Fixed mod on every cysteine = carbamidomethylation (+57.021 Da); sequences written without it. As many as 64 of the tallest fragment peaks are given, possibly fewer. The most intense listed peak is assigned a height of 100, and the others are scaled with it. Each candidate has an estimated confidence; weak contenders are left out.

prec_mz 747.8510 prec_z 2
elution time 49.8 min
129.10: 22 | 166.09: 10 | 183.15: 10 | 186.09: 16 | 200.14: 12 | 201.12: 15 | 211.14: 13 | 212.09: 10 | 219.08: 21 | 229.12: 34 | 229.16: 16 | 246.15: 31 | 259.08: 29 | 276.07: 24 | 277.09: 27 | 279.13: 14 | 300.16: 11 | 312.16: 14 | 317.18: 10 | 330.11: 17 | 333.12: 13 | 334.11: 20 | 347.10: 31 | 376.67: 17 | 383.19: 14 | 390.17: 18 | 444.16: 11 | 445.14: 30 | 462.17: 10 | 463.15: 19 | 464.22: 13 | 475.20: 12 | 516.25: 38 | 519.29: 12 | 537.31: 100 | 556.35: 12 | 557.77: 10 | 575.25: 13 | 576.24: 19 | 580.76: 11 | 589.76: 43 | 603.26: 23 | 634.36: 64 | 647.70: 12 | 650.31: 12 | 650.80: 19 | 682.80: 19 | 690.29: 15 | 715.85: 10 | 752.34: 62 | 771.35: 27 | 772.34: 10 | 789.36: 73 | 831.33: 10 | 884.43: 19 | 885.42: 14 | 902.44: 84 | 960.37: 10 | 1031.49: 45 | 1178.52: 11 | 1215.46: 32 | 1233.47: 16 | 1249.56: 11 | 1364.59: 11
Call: CDAKQSVIEM[Oxidation]ANL - 99%
Molecular formula: C60H103N17O23S2; Calculated mass: 1493.6854 Da; Mass error: +1.4 ppm; Intensity explained: 54%; Cleavages seen: 10 of 12; Organism: Homo sapiens; Observed mass: 1493.687 Da; Order taken from the database: C1-D2, N12-L13
Fragment assignments: 186.09 (int(AN)) | 200.14 (int(AK)) | 219.08 (int(M[Oxidation]A)) | 229.12 (y2-NH3) | 246.15 (y2) | 259.08 (int(EM[Oxidation]-H2O)) | 276.07 (b2) | 277.09 (int(EM[Oxidation])) | 300.16 (y3-NH3) | 317.18 (y3) | 333.12 (int(M[Oxidation]AN)) | 347.10 (b3) | 390.17 (int(IEM[Oxidation])) | 462.17 (int(EM[Oxidation]AN)) | 464.22 (y4) | 475.20 (b4) | 516.25 (b9++) | 575.25 (y5-H2O) | 576.24 (y5-NH3) | 580.76 (b10-H2O++) | 589.76 (b10++) | 603.26 (b5) | 690.29 (b6) | 715.85 (precursor-CH4SO++) | 771.35 (b7-H2O) | 772.34 (b7-NH3) | 789.36 (b7) | 884.43 (b8-H2O) | 885.42 (b8-NH3) | 902.44 (b8) | 1031.49 (b9) | 1178.52 (b10) | 1249.56 (b11)

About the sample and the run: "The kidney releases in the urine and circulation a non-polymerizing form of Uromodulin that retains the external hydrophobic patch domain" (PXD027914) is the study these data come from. Sample origin: Homo sapiens. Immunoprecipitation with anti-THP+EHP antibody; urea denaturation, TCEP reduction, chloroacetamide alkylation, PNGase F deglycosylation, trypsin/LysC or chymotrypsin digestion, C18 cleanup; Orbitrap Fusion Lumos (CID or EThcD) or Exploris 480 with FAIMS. Conditions of this sample: method: Orbitrap Fusion Lumos, chymotrypsin digest, EThcD. Protein cleavage by chymotrypsin. Fragmentation = HCD.